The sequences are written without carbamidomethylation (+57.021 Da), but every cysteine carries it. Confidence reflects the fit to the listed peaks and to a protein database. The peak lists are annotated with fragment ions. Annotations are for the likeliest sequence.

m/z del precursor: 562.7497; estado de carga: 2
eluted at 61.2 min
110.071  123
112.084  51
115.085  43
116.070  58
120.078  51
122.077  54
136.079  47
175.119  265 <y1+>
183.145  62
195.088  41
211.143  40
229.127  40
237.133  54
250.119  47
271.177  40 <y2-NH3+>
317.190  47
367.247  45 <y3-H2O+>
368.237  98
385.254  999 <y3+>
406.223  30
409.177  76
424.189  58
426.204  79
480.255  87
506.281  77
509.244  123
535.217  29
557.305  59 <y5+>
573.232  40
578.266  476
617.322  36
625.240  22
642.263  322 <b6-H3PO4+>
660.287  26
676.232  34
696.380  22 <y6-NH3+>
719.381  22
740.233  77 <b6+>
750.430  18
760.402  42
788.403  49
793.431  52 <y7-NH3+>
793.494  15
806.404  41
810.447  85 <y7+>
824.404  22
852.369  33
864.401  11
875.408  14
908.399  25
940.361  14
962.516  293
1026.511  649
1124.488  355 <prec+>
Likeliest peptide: S[Phospho]M[Oxidation]PRGDPLR, probability 0.98
Modifications: phosphorylation on S1 and oxidation on M2
Elemental formula: C42H74N15O17PS
Calculated mass: 1123.4845 Da
Mass error: +0.3 ppm
Share of listed intensity explained: 41%
Residues the ladder does not order: S1-M2, P3-R4, G5-D6, P7-L8

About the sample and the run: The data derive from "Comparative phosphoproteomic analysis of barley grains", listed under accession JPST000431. The protein sample was treated with trypsin for digestion. The data come from TripleTOF 5600.